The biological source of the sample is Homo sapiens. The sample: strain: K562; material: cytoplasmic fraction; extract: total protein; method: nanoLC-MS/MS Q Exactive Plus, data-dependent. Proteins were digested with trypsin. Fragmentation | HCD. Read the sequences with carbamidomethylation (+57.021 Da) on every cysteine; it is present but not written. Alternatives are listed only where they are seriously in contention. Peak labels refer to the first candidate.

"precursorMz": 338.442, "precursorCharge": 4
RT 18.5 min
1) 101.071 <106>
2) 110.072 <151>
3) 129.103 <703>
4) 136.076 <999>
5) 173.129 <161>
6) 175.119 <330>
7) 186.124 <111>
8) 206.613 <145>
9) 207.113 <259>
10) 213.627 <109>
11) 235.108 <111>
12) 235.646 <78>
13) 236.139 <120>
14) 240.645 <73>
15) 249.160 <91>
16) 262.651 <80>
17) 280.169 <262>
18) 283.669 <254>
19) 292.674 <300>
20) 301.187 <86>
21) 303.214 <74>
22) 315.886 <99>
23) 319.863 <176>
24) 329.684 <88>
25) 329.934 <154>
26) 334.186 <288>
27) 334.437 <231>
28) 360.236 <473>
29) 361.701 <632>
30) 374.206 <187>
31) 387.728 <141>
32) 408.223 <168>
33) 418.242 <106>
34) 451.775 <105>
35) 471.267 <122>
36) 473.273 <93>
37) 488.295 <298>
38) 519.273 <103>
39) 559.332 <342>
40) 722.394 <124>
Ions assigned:
175.12 → y1
303.21 → y2
360.24 → y3
488.30 → y4
559.33 → y5
280.17 → y5++
722.39 → y6
361.70 → y6++
418.24 → y7++
519.27 → y9++
408.22 → y11+++
186.12 → b2
471.27 → y4-NH3
236.14 → y4-NH3++
206.61 → b4-NH3++
334.19 → p-NH3++++
207.11 → YA-CO internal
235.11 → YA internal
101.07 → imm Q
136.08 → imm Y
334.44 → p-NH3++++ M+1
Call: KGKDSLYAQGKR
Posterior probability: 0.99
Formula: C58H99N19O18
Matched intensity: 63%
Taxon: Homo sapiens
Neutral mass: 1349.739 Da
Order not shown by the fragments: D4-S5